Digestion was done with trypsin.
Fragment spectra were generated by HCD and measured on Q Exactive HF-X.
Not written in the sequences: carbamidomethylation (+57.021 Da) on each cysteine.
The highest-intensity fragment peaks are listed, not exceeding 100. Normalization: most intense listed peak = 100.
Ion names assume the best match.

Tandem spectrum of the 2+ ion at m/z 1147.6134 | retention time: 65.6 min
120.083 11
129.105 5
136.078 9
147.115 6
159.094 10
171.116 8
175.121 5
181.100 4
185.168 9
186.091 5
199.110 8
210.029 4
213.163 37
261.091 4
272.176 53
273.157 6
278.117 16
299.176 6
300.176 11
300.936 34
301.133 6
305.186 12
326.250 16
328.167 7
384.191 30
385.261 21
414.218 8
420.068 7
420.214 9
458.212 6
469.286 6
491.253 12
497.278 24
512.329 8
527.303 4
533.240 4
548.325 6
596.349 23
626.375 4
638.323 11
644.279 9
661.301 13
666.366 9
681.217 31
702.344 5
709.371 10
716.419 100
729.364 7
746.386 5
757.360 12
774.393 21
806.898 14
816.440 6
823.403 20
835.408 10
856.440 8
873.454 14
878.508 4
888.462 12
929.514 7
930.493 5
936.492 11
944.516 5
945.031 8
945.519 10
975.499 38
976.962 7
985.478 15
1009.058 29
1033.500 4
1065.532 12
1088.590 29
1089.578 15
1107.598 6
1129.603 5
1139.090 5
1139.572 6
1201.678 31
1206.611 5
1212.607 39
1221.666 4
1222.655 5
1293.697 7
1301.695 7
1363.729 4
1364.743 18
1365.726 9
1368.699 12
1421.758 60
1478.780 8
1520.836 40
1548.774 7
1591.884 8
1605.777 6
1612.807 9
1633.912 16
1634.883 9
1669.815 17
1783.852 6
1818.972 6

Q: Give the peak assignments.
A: y1 175.12, y2 272.18, y3 385.26, y4 548.33, y6 716.42, y8 888.46, y9 975.50, y10 1088.59, y11 1201.68, y12 1364.74, y13 1421.76, y14 1520.84, y15 1633.91, y17 1818.97, y19(2+) 1009.06, b2 278.12, b5 533.24, b6 661.30, b7 774.39, b8 873.45, b9 930.49, b11 1206.61, b2-17 261.09, b4-18 458.21, b6-17 644.28, b7-17 757.36, b8-17 856.44, b12-18 1301.70, p-17(2+) 1139.09, int(PT-28) 171.12, int(PT-18) 181.10, int(IV-28) 185.17, int(GQ) 186.09, int(PT) 199.11, int(IV) 213.16, int(GQI) 299.18, int(PTGQ) 384.19, int(PTGQI) 497.28, int(PTGQIV) 596.35, imm(Y) 136.08

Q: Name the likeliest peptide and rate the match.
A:
- YNPTGQIVGYLLSGDPAYIPR (confident)

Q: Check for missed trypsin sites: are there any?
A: There are none.